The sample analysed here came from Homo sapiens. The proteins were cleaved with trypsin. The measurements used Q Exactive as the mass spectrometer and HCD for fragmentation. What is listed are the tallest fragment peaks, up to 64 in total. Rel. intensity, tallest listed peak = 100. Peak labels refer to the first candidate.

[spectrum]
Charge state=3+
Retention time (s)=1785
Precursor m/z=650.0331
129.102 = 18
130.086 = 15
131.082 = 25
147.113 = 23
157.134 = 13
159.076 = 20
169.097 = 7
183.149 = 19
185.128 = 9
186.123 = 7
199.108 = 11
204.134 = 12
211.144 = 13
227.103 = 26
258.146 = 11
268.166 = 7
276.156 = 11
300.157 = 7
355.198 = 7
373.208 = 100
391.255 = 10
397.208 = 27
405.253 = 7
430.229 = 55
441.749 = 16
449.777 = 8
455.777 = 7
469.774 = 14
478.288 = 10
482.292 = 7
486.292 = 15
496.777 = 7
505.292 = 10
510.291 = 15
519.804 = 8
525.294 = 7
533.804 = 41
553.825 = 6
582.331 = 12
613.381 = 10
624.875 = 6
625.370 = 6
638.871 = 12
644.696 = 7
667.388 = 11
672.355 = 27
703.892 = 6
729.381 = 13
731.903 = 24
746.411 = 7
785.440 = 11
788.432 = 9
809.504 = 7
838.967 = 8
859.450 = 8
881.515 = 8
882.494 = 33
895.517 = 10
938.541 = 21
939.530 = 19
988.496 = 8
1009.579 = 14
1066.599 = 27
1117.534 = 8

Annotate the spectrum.
147.11 y1, 276.16 y2, 373.21 y3, 486.29 y4, 672.36 y6, 785.44 y7, 882.49 y8, 441.75 y8++, 746.41 y13++, 838.97 y14++, 895.52 y15++, 159.08 b2, 613.38 b5, 809.50 b7, 405.25 b7++, 938.54 b8, 469.77 b8++, 1066.60 b9, 533.80 b9++, 582.33 b10++, 638.87 b11++, 667.39 b12++, 731.90 b13++, 129.10 y1-H2O, 130.09 y1-NH3, 258.15 y2-H2O, 355.20 y3-H2O, 496.78 y9-H2O++, 525.29 b9-NH3++, 131.08 a2, 157.13 int. AL-CO, 183.15 int. PL-CO, 185.13 int. AL, 199.11 int. PE-CO, 211.14 int. PL, 227.10 int. PE, 268.17 int. PLG, 300.16 int. LGE, 397.21 int. PLGE, 510.29 int. PLGEI

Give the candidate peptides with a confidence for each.
1. SALK[+57.0215]RPVEQPLGEIPEK - good, 90%

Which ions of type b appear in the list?
b2, b5, b7, b8, b9, b10, b11, b12 and b13.

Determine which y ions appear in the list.
y1, y2, y3, y4, y6, y7, y8, y13, y14 and y15.

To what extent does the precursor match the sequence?
Since the calculated m/z is 650.0336, the error works out to -0.7 ppm.

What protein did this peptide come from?
Gap junction alpha-8 protein (GJA8, P48165), residues 234 to 250.